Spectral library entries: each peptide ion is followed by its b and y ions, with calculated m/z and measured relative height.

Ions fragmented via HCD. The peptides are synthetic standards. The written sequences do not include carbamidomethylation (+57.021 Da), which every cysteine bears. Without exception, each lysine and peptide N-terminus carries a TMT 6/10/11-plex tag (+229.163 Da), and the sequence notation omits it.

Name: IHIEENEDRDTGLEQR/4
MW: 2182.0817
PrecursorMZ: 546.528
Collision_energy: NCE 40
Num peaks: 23
175.119 190 y1
240.660 200 b2^2
297.202 30 b3^2
303.178 290 y2
343.254 689 b1
361.724 70 b4^2
426.245 30 b5^2
432.220 70 y3
480.313 999 b2
483.266 20 b6^2
487.754 180 y8^2
545.268 100 y9^2
593.397 50 b3
602.326 110 y5
609.789 40 y10^2
666.811 130 y11^2
703.373 170 y6
722.440 20 b4
731.332 140 y12^2
795.853 220 y13^2
818.400 90 y7
819.900 30 b12^2
852.395 50 y14^2

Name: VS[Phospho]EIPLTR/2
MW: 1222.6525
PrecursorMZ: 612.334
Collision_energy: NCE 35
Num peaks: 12
175.119 719 y1
276.167 100 y2
329.239 440 b1
389.251 40 y3
486.303 999 y4
496.237 90 b2
599.388 480 y5
625.280 160 b3
728.430 330 y6
738.364 509 b4
895.428 30 y7
948.500 50 b6

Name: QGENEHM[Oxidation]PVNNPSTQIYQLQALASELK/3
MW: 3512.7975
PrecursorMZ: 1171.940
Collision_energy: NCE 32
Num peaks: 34
358.229 105 b1
376.276 648 y1
462.722 263 b6^2
489.360 473 y2
536.240 333 b7^2
544.293 123 b3
618.402 228 y3
634.301 123 b9^2
658.336 53 b4
691.322 158 b10^2
705.434 789 y4
748.344 350 b11^2
776.472 999 y5
787.378 280 b5
796.870 53 b12^2
840.386 70 b13^2
889.556 596 y6
924.437 561 b6
954.939 315 b15^2
960.593 648 y7
1010.070 70 y16^2
1011.481 280 b16^2
1088.651 596 y8
1093.013 105 b17^2
1157.042 158 b18^2
1201.735 315 y9
1213.584 88 b19^2
1267.594 53 b9
1313.132 53 b21^2
1329.794 228 y10
1381.637 53 b10
1492.857 245 y11
1495.680 70 b11
1605.941 35 y12

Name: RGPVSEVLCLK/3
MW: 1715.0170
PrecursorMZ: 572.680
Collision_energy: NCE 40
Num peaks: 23
193.639 10 b1^2
270.676 10 b3^2
320.211 40 b4^2
325.199 60 y3^2
363.727 70 b5^2
376.276 539 y1
381.741 10 y4^2
386.271 50 b1
428.248 999 b6^2
443.293 20 b2
477.782 420 b7^2
489.360 430 y2
534.324 210 b8^2
614.339 100 b9^2
639.414 20 b4
649.390 500 y3
670.882 20 b10^2
726.446 20 b5
762.474 220 y4
855.489 200 b6
861.543 40 y5
954.557 80 b7
1067.641 30 b8

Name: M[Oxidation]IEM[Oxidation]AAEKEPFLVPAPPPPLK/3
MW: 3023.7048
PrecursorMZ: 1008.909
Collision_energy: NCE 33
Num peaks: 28
293.710 30 y3^2
342.236 170 y4^2
376.276 100 y1
377.206 50 b1
390.763 150 y5^2
439.289 729 y6^2
489.360 10 y2
490.290 30 b2
523.334 30 y8^2
572.868 20 y9^2
586.413 90 y3
619.332 30 b3
683.465 330 y4
697.875 30 b8^2
762.396 130 b9^2
780.518 320 y5
810.922 10 b10^2
877.571 999 y6
884.457 120 b11^2
940.999 270 b12^2
948.608 50 y7
990.533 440 b13^2
1037.484 10 b7
1045.661 440 y8
1074.578 80 b15^2
1144.729 50 y9
1257.813 10 y10
1501.934 10 y12

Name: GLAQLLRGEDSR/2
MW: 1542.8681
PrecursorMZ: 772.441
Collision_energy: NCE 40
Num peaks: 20
175.119 240 y1
262.151 999 y2
287.192 160 b1
377.178 70 y3
400.276 170 b2
471.313 160 b3
473.259 20 y8^2
491.324 50 b7^2
506.221 10 y4
563.242 90 y5
584.356 50 b9^2
599.371 330 b4
641.869 190 b10^2
685.385 50 b11^2
712.456 230 b5
825.540 110 b6
981.641 30 b7
1144.607 20 y10
1167.705 60 b9
1282.732 300 b10